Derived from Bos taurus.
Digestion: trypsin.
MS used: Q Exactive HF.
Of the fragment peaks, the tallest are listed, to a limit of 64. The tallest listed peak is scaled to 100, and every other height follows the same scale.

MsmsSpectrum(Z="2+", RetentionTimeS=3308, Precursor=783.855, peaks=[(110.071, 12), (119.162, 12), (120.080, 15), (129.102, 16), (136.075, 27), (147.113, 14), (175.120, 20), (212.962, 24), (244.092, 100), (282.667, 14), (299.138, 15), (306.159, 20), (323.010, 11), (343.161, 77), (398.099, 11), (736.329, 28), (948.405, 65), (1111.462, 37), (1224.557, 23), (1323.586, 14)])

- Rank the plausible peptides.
  DQVIYPDSVEDMR 99%

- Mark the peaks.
  y1 175.120
y2 306.159
y6 736.329
y8 948.405
y9 1111.462
y10 1224.557
b2 244.092
b3 343.161
Imm-Y 136.075

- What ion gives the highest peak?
  m/z 244.092 represents b2, namely the first 2 residues (DQ), charge 1+.